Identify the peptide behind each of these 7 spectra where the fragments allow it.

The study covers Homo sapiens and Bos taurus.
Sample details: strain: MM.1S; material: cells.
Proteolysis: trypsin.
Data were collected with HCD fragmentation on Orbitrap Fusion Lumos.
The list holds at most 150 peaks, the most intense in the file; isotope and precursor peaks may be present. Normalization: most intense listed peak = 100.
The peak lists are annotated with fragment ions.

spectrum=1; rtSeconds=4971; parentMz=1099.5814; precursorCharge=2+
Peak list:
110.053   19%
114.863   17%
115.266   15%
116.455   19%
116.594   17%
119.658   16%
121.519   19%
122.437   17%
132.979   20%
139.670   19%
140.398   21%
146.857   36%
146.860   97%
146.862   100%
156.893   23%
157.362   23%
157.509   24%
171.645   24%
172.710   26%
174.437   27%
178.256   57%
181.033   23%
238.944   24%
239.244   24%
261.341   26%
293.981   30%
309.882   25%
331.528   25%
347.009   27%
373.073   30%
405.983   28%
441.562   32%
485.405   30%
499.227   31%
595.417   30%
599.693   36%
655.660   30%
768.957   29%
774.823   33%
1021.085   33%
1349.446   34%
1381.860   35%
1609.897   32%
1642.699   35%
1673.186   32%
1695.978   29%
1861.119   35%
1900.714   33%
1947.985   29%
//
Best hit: unidentified
Observed mass: 2197.148 Da

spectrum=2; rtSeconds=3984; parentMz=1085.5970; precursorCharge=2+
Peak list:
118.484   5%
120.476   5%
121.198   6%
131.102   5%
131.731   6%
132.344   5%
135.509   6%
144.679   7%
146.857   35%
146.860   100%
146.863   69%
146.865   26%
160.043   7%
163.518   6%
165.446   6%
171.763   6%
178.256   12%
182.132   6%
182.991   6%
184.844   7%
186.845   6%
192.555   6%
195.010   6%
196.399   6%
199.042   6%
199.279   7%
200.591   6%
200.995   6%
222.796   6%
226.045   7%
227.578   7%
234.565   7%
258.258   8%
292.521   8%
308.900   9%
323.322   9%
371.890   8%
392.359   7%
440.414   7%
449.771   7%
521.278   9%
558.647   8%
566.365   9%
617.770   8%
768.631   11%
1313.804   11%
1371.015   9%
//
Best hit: unidentified
Observed mass: 2169.179 Da

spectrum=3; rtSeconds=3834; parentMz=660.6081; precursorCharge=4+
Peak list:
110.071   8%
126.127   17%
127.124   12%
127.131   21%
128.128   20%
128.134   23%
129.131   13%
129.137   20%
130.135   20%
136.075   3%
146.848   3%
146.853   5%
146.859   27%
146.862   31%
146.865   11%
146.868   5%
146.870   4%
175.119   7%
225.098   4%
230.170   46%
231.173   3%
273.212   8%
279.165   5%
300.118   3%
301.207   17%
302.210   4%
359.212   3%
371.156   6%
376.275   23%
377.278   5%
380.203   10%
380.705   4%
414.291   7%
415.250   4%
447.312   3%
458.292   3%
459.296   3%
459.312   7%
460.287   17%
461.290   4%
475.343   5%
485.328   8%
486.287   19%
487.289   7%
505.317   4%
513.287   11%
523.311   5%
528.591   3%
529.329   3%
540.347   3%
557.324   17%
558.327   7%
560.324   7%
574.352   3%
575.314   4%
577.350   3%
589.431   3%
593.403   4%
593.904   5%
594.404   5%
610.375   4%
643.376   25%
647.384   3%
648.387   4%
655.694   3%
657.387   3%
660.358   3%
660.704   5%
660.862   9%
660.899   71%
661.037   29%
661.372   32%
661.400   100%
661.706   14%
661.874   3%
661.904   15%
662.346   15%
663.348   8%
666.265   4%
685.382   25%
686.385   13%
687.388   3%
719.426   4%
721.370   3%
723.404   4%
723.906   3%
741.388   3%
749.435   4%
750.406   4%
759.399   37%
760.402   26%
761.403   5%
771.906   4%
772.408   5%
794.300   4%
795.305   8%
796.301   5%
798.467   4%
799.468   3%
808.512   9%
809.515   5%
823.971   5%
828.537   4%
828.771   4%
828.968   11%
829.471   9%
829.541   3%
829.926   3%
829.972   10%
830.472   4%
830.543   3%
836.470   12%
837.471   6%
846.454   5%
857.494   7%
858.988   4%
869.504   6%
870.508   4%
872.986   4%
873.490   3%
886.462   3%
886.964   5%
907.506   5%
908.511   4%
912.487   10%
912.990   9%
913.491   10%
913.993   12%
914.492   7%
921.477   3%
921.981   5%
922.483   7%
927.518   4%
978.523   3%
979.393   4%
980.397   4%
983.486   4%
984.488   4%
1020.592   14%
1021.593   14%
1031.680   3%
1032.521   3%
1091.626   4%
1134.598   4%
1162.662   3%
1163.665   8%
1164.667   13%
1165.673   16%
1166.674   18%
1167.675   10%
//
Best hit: unassigned
Observed mass: 2638.403 Da

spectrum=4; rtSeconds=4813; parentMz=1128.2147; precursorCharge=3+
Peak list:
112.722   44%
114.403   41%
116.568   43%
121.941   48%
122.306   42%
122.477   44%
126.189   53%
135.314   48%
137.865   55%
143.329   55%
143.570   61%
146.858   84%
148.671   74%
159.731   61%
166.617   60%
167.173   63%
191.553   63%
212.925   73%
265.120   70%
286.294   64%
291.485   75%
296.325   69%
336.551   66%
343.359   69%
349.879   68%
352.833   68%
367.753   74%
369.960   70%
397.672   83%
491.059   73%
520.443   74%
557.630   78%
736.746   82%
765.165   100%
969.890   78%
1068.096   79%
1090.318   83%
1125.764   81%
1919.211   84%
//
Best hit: no peptide assigned
Observed mass: 3381.622 Da

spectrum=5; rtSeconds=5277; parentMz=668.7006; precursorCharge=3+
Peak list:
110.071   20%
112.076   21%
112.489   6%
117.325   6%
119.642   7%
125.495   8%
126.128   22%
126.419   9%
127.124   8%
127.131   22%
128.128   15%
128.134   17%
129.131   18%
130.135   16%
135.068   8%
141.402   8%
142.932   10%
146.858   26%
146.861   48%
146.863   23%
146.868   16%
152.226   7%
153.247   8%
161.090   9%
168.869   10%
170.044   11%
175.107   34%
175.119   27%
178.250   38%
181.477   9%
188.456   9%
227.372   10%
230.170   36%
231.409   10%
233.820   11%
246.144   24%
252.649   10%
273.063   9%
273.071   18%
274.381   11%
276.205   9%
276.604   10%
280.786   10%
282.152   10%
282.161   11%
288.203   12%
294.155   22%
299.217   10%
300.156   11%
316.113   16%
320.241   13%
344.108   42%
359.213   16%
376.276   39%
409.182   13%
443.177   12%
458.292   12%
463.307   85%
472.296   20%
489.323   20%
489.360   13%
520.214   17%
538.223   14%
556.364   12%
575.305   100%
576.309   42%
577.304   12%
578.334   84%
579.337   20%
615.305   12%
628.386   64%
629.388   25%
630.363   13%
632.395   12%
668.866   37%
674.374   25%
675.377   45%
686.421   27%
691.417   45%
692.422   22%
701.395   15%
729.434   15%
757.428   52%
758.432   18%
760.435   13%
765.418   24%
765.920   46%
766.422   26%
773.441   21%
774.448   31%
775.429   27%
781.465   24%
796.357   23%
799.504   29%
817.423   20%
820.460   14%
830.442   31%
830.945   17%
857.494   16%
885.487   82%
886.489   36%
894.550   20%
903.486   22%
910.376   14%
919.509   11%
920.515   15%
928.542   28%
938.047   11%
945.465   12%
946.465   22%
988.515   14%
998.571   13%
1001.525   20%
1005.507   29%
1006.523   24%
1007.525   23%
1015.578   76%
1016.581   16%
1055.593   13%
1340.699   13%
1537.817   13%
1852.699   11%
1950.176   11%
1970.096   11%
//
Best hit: none found
Observed mass: 2003.080 Da

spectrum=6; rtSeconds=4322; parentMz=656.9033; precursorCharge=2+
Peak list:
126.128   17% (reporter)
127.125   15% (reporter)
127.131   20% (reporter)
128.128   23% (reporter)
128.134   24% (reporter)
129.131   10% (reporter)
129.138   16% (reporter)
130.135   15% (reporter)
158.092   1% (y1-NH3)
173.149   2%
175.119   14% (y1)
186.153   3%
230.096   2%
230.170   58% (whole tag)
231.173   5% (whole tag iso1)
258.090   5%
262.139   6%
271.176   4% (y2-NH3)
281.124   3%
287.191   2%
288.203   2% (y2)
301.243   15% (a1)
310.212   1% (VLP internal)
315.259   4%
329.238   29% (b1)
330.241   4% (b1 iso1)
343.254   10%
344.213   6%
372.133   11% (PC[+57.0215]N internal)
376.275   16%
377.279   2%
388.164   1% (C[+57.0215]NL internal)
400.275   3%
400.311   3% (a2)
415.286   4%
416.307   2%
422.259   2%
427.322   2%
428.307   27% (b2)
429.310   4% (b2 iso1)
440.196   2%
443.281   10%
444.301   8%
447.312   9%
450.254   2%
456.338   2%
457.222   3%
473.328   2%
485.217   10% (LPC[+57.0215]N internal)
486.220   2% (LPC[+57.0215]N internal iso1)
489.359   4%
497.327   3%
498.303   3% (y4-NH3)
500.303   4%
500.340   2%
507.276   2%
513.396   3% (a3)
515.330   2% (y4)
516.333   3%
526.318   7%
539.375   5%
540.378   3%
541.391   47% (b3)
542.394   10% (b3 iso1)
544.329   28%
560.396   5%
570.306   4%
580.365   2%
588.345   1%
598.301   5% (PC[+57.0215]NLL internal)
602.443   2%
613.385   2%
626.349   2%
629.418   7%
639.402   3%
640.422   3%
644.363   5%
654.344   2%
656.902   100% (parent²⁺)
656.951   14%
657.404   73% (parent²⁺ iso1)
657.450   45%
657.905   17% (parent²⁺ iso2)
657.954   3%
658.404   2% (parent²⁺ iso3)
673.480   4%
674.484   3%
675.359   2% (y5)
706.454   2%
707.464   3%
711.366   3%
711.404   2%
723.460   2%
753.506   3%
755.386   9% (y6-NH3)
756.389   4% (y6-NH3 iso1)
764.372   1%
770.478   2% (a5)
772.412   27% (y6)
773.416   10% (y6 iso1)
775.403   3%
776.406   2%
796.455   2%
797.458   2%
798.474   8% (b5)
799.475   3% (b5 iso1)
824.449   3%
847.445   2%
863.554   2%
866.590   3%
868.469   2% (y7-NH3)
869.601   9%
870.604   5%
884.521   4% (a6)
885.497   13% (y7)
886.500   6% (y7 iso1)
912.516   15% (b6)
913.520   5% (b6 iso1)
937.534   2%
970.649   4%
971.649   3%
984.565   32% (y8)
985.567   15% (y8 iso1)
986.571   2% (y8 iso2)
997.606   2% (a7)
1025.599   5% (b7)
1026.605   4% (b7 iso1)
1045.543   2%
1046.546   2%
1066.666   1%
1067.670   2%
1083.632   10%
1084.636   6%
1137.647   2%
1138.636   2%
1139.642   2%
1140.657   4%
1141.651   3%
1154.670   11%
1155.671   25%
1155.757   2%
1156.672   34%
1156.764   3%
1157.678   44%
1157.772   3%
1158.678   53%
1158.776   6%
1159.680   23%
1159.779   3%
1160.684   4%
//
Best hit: [+229.1629]-VVLPC[+57.0215]NLLR
Assignment confidence: 0.95
Modified residues: a TMT 6/10/11-plex tag on the N-terminus and carbamidomethylation on C5 | Monoisotopic mass: 1311.7900 Da | Precursor error: +1.6 ppm | Observed mass: 1311.792 Da

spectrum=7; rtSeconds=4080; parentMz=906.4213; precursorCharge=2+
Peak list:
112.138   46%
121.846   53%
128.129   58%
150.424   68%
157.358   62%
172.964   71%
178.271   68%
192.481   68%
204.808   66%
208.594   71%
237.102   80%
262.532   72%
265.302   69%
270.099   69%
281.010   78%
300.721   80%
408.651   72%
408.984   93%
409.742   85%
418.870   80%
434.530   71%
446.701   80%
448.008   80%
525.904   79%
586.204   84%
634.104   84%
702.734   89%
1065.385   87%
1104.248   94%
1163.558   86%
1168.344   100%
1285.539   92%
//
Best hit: unknown
Observed mass: 1810.828 Da